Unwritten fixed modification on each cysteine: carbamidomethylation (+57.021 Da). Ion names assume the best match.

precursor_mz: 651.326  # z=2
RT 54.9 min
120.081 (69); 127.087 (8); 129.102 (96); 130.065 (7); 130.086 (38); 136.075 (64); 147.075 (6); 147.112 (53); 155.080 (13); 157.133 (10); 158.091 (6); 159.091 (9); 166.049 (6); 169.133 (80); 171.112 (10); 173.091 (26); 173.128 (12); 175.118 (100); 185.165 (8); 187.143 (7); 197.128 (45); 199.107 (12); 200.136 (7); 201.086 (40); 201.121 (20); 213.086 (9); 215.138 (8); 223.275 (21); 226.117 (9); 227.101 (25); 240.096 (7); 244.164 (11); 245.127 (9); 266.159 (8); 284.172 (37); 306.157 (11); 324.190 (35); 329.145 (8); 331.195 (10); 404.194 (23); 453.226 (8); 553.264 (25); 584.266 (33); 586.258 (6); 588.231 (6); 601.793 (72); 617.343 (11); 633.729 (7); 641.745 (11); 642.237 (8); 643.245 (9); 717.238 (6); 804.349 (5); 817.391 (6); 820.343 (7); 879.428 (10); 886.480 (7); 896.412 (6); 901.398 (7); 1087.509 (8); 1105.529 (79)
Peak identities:
mz,ion
147.112,y1 +K
284.172,y2 +H
617.343,y5 +FSV
879.428,y7 +FD
1105.529,y9 +PE
553.264,y9²⁺
601.793,y10²⁺ +P
197.128,b2 +VP
129.102,y1-H2O
130.086,y1-NH3
266.159,y2-H2O
1087.509,y9-H2O
901.398,b8-H2O
169.133,a2
199.107,internal PE-CO
227.101,internal PE
120.081,imm F
Likeliest peptide: VPPEFDFSVHK
ID confidence: 99%
Mods: none | Molecular formula: C62H88N14O17 | Calculated monoisotopic mass: 1300.6452 Da | Protein: N-alpha-acetyltransferase 35, NatC auxiliary subunit (Naa35, Q6PHQ8) | Protein positions: 707-717 | Protein's organism: Mus musculus | Order not fixed by the main ion series: P3-E4, F5-D6, F7-V9

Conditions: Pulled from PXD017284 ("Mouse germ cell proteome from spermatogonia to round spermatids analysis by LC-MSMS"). Species: Mus musculus. Recorded for this sample: material: male germ cells; fraction: fraction 2. Proteins were cut into peptides with trypsin. Note that the data were acquired on Q Exactive HF with HCD fragmentation.